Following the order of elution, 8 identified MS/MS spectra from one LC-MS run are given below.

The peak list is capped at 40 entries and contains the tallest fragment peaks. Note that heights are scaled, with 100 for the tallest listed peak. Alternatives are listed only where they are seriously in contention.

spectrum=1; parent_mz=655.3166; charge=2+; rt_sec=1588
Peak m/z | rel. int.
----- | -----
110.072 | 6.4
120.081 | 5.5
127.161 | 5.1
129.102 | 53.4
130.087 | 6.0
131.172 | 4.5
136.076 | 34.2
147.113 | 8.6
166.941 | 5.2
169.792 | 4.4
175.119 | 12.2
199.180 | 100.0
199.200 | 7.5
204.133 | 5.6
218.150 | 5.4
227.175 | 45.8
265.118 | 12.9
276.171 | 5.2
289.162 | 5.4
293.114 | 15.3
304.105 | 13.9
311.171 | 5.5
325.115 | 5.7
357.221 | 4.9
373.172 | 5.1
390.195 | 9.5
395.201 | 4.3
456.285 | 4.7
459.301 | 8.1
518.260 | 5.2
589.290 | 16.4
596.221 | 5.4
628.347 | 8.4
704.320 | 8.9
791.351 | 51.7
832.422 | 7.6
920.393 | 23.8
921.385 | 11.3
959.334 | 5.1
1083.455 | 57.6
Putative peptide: IIYESDAQNEK, high
Marked peaks:
* 129.10 = y1-H2O
* 130.09 = y1-NH3
* 136.08 = imm Y
* 147.11 = y1
* 199.18 = a2
* 227.18 = b2
* 265.12 = internal-YE-CO
* 293.11 = internal-YE
* 373.17 = y3-NH3
* 390.20 = y3
* 518.26 = y4
* 589.29 = y5
* 704.32 = y6
* 791.35 = y7
* 920.39 = y8
* 1083.46 = y9

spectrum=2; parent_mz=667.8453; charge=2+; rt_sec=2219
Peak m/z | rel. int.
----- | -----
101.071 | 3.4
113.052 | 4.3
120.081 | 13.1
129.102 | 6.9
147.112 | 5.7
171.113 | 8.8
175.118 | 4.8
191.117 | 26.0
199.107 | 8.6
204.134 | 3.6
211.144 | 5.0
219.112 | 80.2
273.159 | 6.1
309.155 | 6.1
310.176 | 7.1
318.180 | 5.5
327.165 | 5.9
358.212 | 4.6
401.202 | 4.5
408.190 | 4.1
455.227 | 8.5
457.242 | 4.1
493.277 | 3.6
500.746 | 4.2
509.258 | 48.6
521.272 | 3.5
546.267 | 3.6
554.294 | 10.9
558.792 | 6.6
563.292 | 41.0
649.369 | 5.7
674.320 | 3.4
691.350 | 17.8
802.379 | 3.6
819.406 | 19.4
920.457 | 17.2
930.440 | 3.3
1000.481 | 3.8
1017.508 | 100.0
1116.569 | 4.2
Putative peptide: FAVPTQQPQYR, high
Marked peaks:
* 101.07 = imm Q
* 120.08 = imm F
* 171.11 = internal-AV
* 175.12 = y1
* 191.12 = a2
* 199.11 = internal-PT
* 219.11 = b2
* 309.16 = internal-PTQ-H2O
* 318.18 = b3
* 327.17 = internal-PTQ
* 455.23 = internal-PTQQ
* 500.75 = y8-NH3^2
* 509.26 = y8^2
* 546.27 = y4-NH3
* 558.79 = y9^2
* 563.29 = y4
* 674.32 = y5-NH3
* 691.35 = y5
* 802.38 = y6-NH3
* 819.41 = y6
* 920.46 = y7
* 1000.48 = y8-NH3
* 1017.51 = y8
* 1116.57 = y9

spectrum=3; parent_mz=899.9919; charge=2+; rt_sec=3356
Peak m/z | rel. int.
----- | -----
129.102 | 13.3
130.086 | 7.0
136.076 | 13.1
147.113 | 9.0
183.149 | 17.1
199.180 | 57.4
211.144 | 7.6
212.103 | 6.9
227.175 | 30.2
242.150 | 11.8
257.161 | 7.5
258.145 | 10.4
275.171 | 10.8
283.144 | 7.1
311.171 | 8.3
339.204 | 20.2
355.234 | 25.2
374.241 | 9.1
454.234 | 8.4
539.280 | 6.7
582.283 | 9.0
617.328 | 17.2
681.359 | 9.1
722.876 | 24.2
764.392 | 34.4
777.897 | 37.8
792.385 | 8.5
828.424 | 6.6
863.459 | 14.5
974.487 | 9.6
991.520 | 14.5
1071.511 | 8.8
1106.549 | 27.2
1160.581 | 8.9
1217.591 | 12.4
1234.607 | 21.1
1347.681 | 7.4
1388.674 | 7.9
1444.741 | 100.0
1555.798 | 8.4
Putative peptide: LIQPIQDQVFNEVQK, high
Marked peaks:
* 129.10 = y1-H2O
* 130.09 = y1-NH3
* 147.11 = y1
* 183.15 = internal-PI-CO
* 199.18 = a2
* 211.14 = internal-PI
* 227.18 = b2
* 242.15 = internal-IQ
* 257.16 = y2-H2O
* 258.15 = y2-NH3
* 275.17 = y2
* 339.20 = internal-IQP
* 355.23 = b3
* 374.24 = y3
* 617.33 = y5
* 681.36 = internal-PIQDQV
* 722.88 = y12^2
* 764.39 = y6
* 777.90 = y13-H2O^2
* 863.46 = y7
* 974.49 = y8-NH3
* 991.52 = y8
* 1106.55 = y9
* 1234.61 = y10
* 1347.68 = y11
* 1444.74 = y12

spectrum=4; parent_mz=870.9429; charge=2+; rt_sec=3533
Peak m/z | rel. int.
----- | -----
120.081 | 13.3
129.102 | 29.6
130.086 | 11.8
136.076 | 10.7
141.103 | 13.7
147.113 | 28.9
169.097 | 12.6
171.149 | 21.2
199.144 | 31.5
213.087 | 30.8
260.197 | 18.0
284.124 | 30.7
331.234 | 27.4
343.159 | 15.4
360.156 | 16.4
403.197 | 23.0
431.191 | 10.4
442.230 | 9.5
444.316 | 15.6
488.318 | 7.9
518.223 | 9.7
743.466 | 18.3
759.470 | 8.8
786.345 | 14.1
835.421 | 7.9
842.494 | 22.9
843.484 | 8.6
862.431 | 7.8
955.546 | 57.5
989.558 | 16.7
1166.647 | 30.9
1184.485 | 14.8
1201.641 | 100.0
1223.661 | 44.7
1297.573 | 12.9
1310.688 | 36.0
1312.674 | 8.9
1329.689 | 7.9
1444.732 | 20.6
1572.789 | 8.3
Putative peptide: APDFSGPNPDGEIIALK, high
Marked peaks:
* 120.08 = imm F
* 129.10 = y1-H2O
* 130.09 = y1-NH3
* 141.10 = a2
* 147.11 = y1
* 169.10 = b2
* 213.09 = internal-PD
* 260.20 = y2
* 284.12 = b3
* 331.23 = y3
* 360.16 = internal-PDF
* 403.20 = a4
* 431.19 = b4
* 444.32 = y4
* 518.22 = b5
* 743.47 = y7
* 786.35 = b8
* 835.42 = y16^2
* 862.43 = precursor-NH3^2
* 955.55 = y9
* 1166.65 = y11
* 1184.49 = b12
* 1223.66 = y12
* 1297.57 = b13
* 1310.69 = y13
* 1572.79 = y15

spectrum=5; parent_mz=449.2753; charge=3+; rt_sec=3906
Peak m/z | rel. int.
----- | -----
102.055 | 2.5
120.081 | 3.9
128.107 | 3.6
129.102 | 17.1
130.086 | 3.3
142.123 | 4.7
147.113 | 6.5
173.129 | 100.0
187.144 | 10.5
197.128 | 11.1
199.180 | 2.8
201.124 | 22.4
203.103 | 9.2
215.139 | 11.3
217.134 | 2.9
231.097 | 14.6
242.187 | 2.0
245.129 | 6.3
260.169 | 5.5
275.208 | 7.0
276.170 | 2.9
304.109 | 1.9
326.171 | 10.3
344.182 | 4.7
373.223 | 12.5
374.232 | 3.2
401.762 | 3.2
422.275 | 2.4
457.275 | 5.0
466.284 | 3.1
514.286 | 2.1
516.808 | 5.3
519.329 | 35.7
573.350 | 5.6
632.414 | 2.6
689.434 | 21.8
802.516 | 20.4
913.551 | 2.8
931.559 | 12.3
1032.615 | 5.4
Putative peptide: SLLTELGLPFKK, high
Marked peaks:
* 102.06 = imm E
* 120.08 = imm F
* 129.10 = y1-H2O
* 130.09 = y1-NH3
* 147.11 = y1
* 173.13 = a2
* 187.14 = internal-LT-CO
* 197.13 = internal-LT-H2O
* 201.12 = b2
* 203.10 = internal-TE-CO
* 215.14 = internal-LT
* 217.13 = internal-PF-CO
* 231.10 = internal-TE
* 245.13 = internal-PF
* 260.17 = y4^2
* 275.21 = y2
* 276.17 = internal-FK
* 326.17 = internal-LTE-H2O
* 344.18 = internal-LTE
* 373.22 = internal-PFK
* 401.76 = y7^2
* 422.28 = y3
* 457.28 = y8-H2O^2
* 466.28 = y8^2
* 516.81 = y9^2
* 519.33 = y4
* 573.35 = y10^2
* 632.41 = y5
* 689.43 = y6
* 802.52 = y7
* 913.55 = y8-H2O
* 931.56 = y8
* 1032.62 = y9

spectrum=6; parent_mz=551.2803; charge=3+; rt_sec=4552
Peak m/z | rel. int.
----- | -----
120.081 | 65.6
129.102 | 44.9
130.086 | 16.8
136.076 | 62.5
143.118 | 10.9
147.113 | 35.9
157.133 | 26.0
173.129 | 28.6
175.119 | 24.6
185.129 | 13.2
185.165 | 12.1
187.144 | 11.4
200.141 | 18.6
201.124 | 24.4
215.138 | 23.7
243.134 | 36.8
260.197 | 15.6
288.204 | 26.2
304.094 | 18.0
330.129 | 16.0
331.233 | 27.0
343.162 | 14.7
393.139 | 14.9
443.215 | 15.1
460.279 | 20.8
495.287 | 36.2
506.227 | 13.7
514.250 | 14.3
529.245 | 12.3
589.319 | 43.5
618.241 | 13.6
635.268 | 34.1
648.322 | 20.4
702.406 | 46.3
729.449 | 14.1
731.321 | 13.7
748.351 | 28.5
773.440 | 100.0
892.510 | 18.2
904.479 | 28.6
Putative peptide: IEYDNLMALEEALK, high
Marked peaks:
* 129.10 = y1-H2O
* 130.09 = y1-NH3
* 136.08 = imm Y
* 147.11 = y1
* 157.13 = internal-AL-CO
* 185.13 = internal-AL
* 215.14 = a2
* 243.13 = b2
* 260.20 = y2
* 330.13 = internal-EEA
* 331.23 = y3
* 343.16 = internal-DNL
* 393.14 = internal-YDN
* 443.22 = internal-ALEE
* 460.28 = y4
* 506.23 = internal-YDNL
* 589.32 = y5
* 618.24 = b5-NH3
* 635.27 = b5
* 702.41 = y6
* 731.32 = b6-NH3
* 748.35 = b6
* 773.44 = y7
* 904.48 = y8

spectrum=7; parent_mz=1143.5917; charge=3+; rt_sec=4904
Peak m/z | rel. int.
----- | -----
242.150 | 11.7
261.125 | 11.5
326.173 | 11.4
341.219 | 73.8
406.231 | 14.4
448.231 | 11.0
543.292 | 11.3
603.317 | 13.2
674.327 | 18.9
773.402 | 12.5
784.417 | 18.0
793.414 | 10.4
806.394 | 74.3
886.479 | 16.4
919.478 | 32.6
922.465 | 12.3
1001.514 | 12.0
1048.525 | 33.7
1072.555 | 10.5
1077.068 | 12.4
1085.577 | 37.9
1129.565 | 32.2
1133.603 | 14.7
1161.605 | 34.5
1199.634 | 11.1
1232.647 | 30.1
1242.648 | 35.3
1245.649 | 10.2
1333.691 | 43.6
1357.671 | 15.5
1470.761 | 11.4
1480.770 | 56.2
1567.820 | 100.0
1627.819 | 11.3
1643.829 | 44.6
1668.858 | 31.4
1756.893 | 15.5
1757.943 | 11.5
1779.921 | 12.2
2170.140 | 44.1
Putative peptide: NILLGVDNTFATPYLQTPLDLGADIVMHSATK, fairly high
Marked peaks:
* 242.15 = internal-LQ
* 261.13 = internal-PY
* 326.17 = internal-PLD
* 341.22 = b3
* 406.23 = y4
* 543.29 = y5
* 603.32 = internal-PYLQT
* 674.33 = y6
* 773.40 = y7
* 784.42 = y15^2
* 886.48 = y8
* 1001.51 = y9
* 1072.56 = y10
* 1077.07 = y20-NH3^2
* 1085.58 = y20^2
* 1129.57 = y11
* 1242.65 = y12
* 1357.67 = y13
* 1470.76 = y14
* 1567.82 = y15
* 1668.86 = y16
* 1779.92 = y17-NH3
* 2170.14 = y20
Probably mixed in: GIETQLYFTAIELPNFSWR, charge 2, m/z 1143.09; its peaks: y3 448.23, y6 806.39, y7 919.48, y8 1048.53, y9 1161.61, y10 1232.65, y11 1333.69, y12 1480.77, y13 1643.83

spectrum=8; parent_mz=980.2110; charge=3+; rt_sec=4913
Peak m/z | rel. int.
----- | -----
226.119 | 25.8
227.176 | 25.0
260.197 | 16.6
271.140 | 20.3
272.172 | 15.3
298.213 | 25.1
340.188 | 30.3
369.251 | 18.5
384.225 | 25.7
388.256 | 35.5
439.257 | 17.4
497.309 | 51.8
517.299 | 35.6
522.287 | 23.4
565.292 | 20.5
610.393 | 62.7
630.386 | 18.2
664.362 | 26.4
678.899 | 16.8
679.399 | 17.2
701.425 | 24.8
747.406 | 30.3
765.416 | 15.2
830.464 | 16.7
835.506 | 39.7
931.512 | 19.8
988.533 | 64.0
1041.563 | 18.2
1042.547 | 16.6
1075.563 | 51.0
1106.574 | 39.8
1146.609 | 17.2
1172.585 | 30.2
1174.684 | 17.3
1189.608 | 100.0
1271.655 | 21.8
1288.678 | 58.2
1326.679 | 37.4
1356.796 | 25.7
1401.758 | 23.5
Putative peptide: LLAAQLPQPLEVTYLVNSGTEAIEGALK, high
Marked peaks:
* 226.12 = internal-PQ
* 227.18 = b2
* 260.20 = y2
* 271.14 = internal-AAQ
* 298.21 = b3
* 340.19 = internal-PLE
* 369.25 = b4
* 384.23 = internal-LAAQ
* 388.26 = y4
* 439.26 = internal-PLEV
* 497.31 = b5
* 517.30 = y5
* 610.39 = b6
* 630.39 = y6
* 701.43 = y7
* 830.46 = y8
* 835.51 = b8
* 931.51 = y9
* 988.53 = y10
* 1075.56 = y11
* 1172.59 = y12-NH3
* 1174.68 = b11
* 1189.61 = y12
* 1271.66 = y13-NH3
* 1288.68 = y13
* 1356.80 = b13-H2O
* 1401.76 = y14

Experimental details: Material from Maribacter sp. MAR_2009_72 was analysed. The peptides come from proteins digested with trypsin. Spectra were recorded on Q Exactive HF using HCD fragmentation.